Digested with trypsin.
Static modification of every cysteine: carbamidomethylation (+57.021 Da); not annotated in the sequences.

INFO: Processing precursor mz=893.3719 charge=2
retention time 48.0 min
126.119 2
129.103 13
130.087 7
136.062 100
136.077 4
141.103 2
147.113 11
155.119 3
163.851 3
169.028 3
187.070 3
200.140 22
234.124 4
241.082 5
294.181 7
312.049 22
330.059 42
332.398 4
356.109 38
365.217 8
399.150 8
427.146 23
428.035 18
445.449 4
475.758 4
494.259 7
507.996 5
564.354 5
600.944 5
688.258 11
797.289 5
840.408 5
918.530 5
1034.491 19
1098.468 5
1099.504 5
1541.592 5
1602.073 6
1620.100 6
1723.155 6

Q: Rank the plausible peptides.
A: [-17.0265]-QEDANFSNNAM[+15.9949]AEAFK (99%)

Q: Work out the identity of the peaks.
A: 129.103 y1-H2O | 130.087 y1-NH3 | 147.113 y1 | 241.082 b2 | 294.181 y2 | 356.109 b3 | 365.217 y3 | 399.150 a4 | 427.146 b4 | 494.259 y4 | 688.258 b6 | 1034.491 y10-CH4SO

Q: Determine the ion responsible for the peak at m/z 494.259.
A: The ion y4 gives the peak at m/z 494.259; it corresponds to the last 4 residues (EAFK), charge 1+.

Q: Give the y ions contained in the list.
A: y1, y2, y3 and y4.